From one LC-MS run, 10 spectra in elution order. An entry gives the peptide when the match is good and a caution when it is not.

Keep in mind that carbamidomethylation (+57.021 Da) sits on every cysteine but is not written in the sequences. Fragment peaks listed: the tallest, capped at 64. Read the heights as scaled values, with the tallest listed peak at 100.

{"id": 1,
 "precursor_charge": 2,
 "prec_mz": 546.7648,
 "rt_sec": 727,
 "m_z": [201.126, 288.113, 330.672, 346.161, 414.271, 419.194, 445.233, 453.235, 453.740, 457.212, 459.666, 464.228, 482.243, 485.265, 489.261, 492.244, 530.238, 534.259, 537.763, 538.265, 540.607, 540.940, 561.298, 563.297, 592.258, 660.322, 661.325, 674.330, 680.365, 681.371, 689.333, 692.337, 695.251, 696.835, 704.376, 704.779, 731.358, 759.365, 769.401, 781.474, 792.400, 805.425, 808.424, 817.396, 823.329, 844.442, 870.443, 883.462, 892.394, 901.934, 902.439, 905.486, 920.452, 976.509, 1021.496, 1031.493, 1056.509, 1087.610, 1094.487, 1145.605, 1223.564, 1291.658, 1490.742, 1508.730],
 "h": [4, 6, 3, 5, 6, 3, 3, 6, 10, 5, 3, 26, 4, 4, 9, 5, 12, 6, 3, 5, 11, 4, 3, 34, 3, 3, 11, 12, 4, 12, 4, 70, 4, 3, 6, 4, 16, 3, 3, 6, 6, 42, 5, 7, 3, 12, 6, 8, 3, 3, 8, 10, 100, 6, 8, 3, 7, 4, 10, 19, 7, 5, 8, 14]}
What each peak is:
464.228,y4
563.297,y5 +V
692.337,y6 +E
805.425,y7 +L
920.452,y8 +D
1021.496,y9 +T
288.113,b3 +ATD
530.238,b5 +LE
674.330,y6-H2O
902.439,y8-H2O
537.763,p-H2O²⁺
538.265,p-NH3²⁺
Match: ATDLEVSETK (very strong)
PTMs: none; Cleavages seen: 6 of 9; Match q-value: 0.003; Source protein: Glutamate decarboxylase (PDIGIT_LOCUS9837, A0A9W4UKU9); Observed mass: 1091.515 Da

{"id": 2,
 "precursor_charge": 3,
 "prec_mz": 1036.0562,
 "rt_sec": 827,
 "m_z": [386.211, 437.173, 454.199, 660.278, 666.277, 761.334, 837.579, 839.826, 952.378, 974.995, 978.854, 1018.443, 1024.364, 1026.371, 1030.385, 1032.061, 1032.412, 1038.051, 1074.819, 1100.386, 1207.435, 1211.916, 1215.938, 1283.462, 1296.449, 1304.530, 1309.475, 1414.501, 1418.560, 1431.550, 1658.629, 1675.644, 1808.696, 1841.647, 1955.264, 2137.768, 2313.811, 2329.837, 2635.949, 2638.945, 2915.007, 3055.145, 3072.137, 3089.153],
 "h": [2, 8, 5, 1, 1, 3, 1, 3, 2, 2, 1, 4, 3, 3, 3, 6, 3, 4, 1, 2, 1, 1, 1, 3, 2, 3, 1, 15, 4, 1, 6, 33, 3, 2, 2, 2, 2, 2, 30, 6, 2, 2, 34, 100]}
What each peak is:
386.211,y3 +PNR
660.278,y6 +CGG
761.334,y7 +T
1018.443,y9 +QE
1304.530,y12 +GND
1418.560,y13 +N
1675.644,y15 +PC
454.199,b6
666.277,b8 +PD
952.378,b11 +GND
1283.462,b14 +GCN
1658.629,y15-NH3
1211.916,y22-NH3²⁺
437.173,b6-NH3
1841.647,b19-NH3
Match: NGGGPAPDGNDGCNM(ox)PCNGNDQETCGGPNR with an M+1 precursor (strong)
PTMs: oxidation on M15; Cleavages seen: 11 of 29; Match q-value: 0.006; Source protein: WSC domain-containing protein (PDIGIT_LOCUS10898, A0A9W4UP33); Observed mass: 3105.147 Da (M+1 peak)

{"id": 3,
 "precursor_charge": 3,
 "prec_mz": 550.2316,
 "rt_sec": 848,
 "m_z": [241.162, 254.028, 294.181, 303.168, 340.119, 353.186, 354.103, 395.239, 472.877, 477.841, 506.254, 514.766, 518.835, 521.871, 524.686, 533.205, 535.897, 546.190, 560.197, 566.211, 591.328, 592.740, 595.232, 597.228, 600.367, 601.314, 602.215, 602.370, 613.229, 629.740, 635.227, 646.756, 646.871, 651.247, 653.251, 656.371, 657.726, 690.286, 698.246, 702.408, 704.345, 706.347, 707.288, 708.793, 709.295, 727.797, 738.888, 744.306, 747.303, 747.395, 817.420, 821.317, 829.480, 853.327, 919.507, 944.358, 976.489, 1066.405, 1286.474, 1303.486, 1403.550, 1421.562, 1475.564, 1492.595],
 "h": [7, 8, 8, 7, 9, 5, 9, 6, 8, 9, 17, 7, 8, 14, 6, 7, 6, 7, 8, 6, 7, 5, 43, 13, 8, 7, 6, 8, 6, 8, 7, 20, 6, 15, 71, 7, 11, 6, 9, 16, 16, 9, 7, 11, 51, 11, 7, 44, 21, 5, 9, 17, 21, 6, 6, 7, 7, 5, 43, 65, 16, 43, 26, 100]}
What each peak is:
294.181,y2 +FK
821.317,y6
597.228,y9²⁺ +ENE
646.756,y10²⁺ +V
1421.562,y11 +E
1492.595,y12 +A
1403.550,y11-H2O
1475.564,y12-NH3
Match: GVAEVENEDHCDFK (moderate)
Observed mass: 1647.673 Da

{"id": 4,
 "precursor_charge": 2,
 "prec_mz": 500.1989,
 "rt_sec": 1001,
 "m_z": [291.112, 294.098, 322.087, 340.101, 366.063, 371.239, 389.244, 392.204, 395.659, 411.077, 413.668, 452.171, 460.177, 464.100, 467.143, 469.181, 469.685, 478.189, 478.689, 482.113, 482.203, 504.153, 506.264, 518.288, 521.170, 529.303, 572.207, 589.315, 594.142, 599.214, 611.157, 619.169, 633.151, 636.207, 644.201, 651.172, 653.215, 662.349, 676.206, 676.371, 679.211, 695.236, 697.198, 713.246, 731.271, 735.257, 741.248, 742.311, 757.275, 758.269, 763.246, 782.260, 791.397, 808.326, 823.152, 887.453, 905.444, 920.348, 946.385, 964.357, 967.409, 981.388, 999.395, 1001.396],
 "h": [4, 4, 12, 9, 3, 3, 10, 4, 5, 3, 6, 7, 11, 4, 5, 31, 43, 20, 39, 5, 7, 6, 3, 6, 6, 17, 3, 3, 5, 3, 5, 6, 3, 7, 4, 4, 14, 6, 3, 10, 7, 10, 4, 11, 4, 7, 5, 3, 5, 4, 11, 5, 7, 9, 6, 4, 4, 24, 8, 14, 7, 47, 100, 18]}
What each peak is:
757.275,y6
411.077,b3 +ELD(fe)
482.113,b4 +A
611.157,b5 +E
371.239,y3-H2O
464.100,b4-H2O
Match: ELDAETLR plus an iron(III) ion in place of three protons (+52.911 Da), site not determined (weak)
Observed mass: 998.383 Da

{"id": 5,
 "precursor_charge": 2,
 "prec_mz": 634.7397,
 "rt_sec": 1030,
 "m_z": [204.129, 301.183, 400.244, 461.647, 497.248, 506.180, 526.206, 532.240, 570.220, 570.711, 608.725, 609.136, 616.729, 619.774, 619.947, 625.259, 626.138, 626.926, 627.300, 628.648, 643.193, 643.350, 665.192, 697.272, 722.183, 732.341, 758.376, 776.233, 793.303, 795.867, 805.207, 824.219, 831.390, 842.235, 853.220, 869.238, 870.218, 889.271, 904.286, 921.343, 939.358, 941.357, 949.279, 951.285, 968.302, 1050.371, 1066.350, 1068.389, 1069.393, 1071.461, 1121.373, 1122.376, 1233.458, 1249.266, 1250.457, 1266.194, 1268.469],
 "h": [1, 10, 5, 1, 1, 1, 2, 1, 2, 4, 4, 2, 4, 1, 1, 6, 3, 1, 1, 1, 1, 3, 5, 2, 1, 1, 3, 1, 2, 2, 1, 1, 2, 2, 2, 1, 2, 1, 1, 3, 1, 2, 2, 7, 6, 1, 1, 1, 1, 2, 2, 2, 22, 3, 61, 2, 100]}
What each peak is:
301.183,y3 +PGK
643.350,y6 +GWV
758.376,y7 +D
1068.389,y9 +E(fe)Q
570.220,y10²⁺ +A
626.138,b5
869.238,b7 +GW
968.302,b8 +V
1122.376,b10 +PG
1050.371,y9-H2O
951.285,b8-NH3
1268.469,p
1069.393,y9 13C
Match: EAEQDGWVPGK, carrying an iron(III) ion in place of three protons (+52.911 Da) at an undetermined site (weak)
Observed mass: 1267.465 Da

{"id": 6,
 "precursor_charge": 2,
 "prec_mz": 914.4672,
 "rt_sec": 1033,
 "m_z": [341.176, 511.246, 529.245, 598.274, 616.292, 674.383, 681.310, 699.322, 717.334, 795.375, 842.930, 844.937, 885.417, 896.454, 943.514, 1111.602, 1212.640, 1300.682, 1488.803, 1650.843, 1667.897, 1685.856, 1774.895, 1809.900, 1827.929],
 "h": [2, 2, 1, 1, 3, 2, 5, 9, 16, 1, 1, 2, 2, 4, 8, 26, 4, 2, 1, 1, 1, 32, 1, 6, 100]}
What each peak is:
674.383,y8
943.514,y11 +PTA
1111.602,y13 +PA
1212.640,y14 +T
1685.856,y19
341.176,b4
616.292,b7 +STS
717.334,b8 +T
885.417,b10 +PA
511.246,b6-H2O
598.274,b7-H2O
699.322,b8-H2O
1827.929,p
Match: AAPTSTSTPAPTASGAAAGLK (strong)
PTMs: none; Cleavages seen: 6 of 20; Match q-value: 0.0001; Source protein: Coronin (PDIGIT_LOCUS10361, A0A9W4XX81); Observed mass: 1826.920 Da

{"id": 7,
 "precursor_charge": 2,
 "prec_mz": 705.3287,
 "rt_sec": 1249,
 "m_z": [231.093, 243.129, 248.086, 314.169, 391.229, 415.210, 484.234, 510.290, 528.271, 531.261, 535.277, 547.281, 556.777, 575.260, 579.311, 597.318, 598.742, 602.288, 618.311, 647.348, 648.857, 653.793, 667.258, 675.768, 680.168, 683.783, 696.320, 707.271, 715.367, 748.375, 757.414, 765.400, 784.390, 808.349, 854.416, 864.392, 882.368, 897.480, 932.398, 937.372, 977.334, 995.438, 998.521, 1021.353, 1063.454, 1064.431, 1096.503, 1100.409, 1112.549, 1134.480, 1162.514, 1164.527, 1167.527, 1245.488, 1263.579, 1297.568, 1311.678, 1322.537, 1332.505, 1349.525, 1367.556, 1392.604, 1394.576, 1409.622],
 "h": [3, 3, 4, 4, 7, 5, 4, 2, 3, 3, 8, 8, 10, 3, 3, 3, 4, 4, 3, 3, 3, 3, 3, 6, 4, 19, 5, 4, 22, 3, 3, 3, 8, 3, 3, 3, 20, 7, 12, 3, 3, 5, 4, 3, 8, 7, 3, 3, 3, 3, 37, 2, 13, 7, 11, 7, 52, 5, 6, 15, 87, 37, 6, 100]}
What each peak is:
547.281,y5
618.311,y6 +A
715.367,y7 +P
882.368,y8 +S(ph)
995.438,y9 +L
1096.503,y10 +T
1167.527,y11 +A
243.129,b2 +IE
314.169,b3 +A
415.210,b4 +T
784.390,y8-H3PO4
897.480,y9-H3PO4
998.521,y10-H3PO4
535.277,y11-H3PO4²⁺
575.260,y11-H2O²⁺
510.290,b5-H2O
597.318,b6-H3PO4
765.400,b8-H3PO4
696.320,p-H2O²⁺
Match: IEATLS(ph)PAPTSSR (very strong)
PTMs: phosphorylation on S6; Cleavages seen: 7 of 12; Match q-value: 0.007; Source protein: Uncharacterized protein (PDIGIT_LOCUS8271, A0A9W4UI91); Observed mass: 1408.643 Da

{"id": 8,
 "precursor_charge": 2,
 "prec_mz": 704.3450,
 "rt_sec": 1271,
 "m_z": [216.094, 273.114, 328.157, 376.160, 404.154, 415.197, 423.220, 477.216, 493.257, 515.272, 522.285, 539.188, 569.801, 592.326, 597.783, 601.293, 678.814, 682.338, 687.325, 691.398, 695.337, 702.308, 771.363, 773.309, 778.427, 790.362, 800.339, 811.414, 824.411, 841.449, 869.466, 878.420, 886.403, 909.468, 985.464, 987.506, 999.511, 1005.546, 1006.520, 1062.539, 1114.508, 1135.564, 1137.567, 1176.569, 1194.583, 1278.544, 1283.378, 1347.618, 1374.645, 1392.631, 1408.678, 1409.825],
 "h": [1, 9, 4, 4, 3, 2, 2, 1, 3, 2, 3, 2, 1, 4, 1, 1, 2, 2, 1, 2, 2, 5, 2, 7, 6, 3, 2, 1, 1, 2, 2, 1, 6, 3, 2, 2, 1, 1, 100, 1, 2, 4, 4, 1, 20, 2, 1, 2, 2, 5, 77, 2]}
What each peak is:
423.220,y3 +EFK
522.285,y4 +V
869.466,y7 +YAL
1135.564,y9 +HE
273.114,b3 +ASN
773.309,b7
886.403,b8 +L
985.464,b9 +V
1114.508,b10 +E
695.337,p-H2O²⁺
Match: ASNHEYALVEFK (moderate)
Observed mass: 1406.675 Da

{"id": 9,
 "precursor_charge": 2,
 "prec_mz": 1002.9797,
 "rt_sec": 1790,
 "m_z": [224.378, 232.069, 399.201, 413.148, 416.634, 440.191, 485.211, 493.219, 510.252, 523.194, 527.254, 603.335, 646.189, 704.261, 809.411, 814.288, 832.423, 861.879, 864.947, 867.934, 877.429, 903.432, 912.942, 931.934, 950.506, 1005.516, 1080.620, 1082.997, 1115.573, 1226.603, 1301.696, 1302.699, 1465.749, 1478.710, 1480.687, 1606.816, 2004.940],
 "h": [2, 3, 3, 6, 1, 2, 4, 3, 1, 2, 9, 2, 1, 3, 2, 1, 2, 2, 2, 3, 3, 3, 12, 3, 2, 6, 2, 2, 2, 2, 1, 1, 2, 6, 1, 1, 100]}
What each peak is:
413.148,y3 +CAY
704.261,y5 +YQ
1478.710,y13
867.934,y15²⁺ +QQ
931.934,y16²⁺ +Q
399.201,b4
527.254,b5 +Q
1301.696,b13
523.194,y4-H2O
903.432,b17-H2O²⁺
1302.699,b13 13C
Match: AAQQQPGGVTHLLYQCAY (strong)
PTMs: only the fixed ones; Cleavages seen: 6 of 17; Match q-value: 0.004; Source protein: AB hydrolase-1 domain-containing protein (PDIGIT_LOCUS14587, A0A9W4XUR5); Observed mass: 2003.945 Da

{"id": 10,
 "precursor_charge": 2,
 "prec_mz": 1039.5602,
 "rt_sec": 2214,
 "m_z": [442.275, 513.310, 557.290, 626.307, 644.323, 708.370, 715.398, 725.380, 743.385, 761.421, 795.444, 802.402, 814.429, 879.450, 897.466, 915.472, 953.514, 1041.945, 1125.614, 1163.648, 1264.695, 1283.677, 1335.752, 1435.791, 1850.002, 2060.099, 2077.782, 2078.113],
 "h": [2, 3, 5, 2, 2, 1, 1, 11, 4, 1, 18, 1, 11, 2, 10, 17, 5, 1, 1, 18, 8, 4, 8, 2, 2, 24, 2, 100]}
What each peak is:
442.275,y4
513.310,y5 +A
795.444,y8 +PGQ
953.514,y10 +GT
1163.648,y12 +PL
1264.695,y13 +T
761.421,y16²⁺ +SVA
1850.002,y20
557.290,b6
644.323,b7 +S
743.385,b8 +V
814.429,b9 +A
915.472,b10 +T
1125.614,b12 +PL
1283.677,b14 +GT
626.307,b7-H2O
725.380,b8-H2O
897.466,b10-H2O
715.398,a8
2078.113,p
Match: DIGSLASVATPLGTPGQAPIGR (strong)
PTMs: none; Cleavages seen: 10 of 21; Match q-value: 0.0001; Source protein: RNA polymerase II degradation factor 1 (PDIGIT_LOCUS13445, A0A9W4UQK3); Observed mass: 2077.106 Da

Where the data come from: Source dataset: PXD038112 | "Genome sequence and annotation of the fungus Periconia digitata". Derived from Periconia digitata. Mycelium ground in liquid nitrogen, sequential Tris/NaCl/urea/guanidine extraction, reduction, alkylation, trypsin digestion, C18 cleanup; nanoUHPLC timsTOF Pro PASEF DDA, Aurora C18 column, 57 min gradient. Experimental condition: strain: Y3 (CNCM I-4278); material: mycelium. Digestion of the proteins employed trypsin. Mass spectrometer used: timsTOF Pro.